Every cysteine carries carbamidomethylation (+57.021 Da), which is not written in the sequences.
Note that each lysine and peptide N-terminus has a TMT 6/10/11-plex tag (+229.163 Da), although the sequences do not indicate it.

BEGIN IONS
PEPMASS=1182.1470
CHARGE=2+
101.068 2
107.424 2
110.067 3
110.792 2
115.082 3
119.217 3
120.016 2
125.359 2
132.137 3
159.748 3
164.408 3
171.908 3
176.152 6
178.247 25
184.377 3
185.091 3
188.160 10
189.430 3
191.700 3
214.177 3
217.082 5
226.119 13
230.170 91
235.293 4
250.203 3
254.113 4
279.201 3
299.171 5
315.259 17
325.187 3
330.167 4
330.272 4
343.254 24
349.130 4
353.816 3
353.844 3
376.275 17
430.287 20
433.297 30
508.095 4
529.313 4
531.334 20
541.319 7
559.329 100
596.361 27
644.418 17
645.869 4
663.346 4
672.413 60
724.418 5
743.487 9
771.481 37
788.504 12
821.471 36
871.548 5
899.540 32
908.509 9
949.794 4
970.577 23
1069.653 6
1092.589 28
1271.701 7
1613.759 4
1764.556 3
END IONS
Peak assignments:
- 185.091: PS internal
- 217.082: SE internal
- 226.119: PQ internal
- 230.170: cleaved tag
- 299.171: VQA internal
- 315.259: a1
- 330.167: SEL internal
- 343.254: b1
- 376.275: y1
- 430.287: b2
- 433.297: y2
- 531.334: a3
- 541.319: b3-H2O
- 559.329: b3
- 596.361: y3
- 644.418: a4
- 672.413: b4
- 724.418: y4
- 743.487: a5
- 771.481: b5
- 821.471: y5
- 871.548: a6
- 899.540: b6
- 908.509: y6
- 970.577: b7
- 1069.653: b8
- 1092.589: y8
- 1271.701: b10
Proposed sequence: LSELVQAVSDPSSPQYGK
Probability: 0.99
Mods: only the fixed ones; Molecular formula: C99[13C]8H173N23[15N]2O34; Calculated mass: 2362.2786 Da; Error: +0.4 ppm; Matched intensity: 81%; Bonds covered: 15 of 17; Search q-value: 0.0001

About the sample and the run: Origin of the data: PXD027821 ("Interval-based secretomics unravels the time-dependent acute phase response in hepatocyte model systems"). The origin of the sample is Homo sapiens. Sample conditions: material: secretome (cell culture supernatant). enzyme=trypsin. Spectra were acquired on Q Exactive.